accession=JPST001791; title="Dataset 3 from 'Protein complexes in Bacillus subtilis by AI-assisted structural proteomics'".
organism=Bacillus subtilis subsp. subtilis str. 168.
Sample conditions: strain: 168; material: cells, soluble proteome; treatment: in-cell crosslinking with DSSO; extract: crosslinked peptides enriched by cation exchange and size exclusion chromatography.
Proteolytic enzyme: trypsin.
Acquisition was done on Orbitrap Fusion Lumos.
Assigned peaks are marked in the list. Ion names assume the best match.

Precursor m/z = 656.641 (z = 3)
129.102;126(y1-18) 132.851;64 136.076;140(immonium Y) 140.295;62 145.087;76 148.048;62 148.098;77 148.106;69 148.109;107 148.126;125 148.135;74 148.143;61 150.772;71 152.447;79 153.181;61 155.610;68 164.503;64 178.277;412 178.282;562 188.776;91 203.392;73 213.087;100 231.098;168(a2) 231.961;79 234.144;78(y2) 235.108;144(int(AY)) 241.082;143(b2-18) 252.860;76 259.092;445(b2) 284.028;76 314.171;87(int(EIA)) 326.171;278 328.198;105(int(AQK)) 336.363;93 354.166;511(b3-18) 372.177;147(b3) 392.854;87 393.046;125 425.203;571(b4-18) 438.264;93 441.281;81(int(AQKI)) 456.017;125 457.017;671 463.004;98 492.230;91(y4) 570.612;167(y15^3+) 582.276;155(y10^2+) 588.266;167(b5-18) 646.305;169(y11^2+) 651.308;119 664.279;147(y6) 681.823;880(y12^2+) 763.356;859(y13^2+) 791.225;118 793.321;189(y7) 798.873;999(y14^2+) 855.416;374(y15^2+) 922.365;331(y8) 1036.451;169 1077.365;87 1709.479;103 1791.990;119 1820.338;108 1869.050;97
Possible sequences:
  EEIAYAQKIEEGDEESK (confidence 99%)
Modifications: none
Molecular formula: C83H130N20O35
Monoisotopic mass: 1966.9007 Da
Bonds covered: 11 of 16
From protein: RNA polymerase sigma factor SigA (sigA, P06224)
Position in protein: 119-135
Taxon: Bacillus subtilis